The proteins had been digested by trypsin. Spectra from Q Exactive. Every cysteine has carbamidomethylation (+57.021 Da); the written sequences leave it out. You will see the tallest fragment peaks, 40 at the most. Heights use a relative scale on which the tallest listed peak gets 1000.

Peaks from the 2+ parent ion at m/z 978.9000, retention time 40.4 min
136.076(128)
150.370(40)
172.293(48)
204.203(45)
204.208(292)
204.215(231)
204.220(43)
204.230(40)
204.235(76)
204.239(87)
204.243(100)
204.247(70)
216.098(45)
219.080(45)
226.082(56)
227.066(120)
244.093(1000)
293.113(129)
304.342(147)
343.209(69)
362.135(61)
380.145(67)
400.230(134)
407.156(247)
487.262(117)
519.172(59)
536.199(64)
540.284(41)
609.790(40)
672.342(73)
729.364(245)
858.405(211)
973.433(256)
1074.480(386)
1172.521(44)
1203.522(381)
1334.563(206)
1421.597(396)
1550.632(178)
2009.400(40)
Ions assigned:
343.209  y3 +PAR
400.230  y4 +G
487.262  y5 +S
672.342  y7 +GQ
729.364  y8 +G
858.405  y9 +E
973.433  y10 +D
1074.480  y11 +T
1203.522  y12 +E
1334.563  y13 +M
1421.597  y14 +S
1550.632  y15 +E
244.093  b2 +DQ
407.156  b3 +Y
536.199  b4 +E
226.082  b2-18
227.066  b2-17
519.172  b4-17
216.098  a2
219.080  internal SM
293.113  internal YE
362.135  internal MET
380.145  internal YES
136.076  imm(Y)
Proposed sequence: DQYESMETDEGGQSGPAR
Confidence in the match: 99%
Modifications: none
Formula: C77H117N23O35S
Calculated mass: 1955.7803 Da
Precursor error: +2.6 ppm
Explained intensity: 77%
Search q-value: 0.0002
Precursor neutral mass: 1955.785 Da